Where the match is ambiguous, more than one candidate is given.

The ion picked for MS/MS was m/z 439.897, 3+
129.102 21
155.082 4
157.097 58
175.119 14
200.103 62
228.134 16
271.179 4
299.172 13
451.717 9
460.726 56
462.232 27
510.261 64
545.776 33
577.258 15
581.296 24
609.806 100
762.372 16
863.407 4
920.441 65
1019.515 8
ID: VGAAVGTGKDTGER (very high)
Modified residues: none
Chemical formula: C53H92N18O21
Theoretical neutral mass: 1316.6684 Da
Explained intensity: 99%
Backbone bonds with an ion: 9 of 13
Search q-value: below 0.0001
Protein match: Inosine-5'-monophosphate dehydrogenase (guaB, Q88P22)
Position in protein: 219-232
Precursor neutral mass: 1316.669 Da
Residues the ladder does not order: G6-T7, G8-K9, T11-E13
Assignments:
a2	129.102
b2	157.097
y1	175.119
internal GAA	200.103
b3	228.134
a4	271.179
b4	299.172
y9-H2O^2+	451.717
y9^2+	460.726
y4	462.232
y10^2+	510.261
y11^2+	545.776
y5	577.258
y12^2+	581.296
y13^2+	609.806
y7	762.372
y9	920.441
y10	1019.515

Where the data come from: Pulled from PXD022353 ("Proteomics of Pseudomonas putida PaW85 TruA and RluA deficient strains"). Organism of origin: Pseudomonas putida KT2440. Sample conditions: strain: PaW85 (KT2440 isogenic); material: whole cells; genotype: wild type; medium: M9 glucose + casamino acids; time: mid-log phase. Enzyme used for proteolysis: trypsin. The experiment used LTQ Orbitrap XL as its mass spectrometer.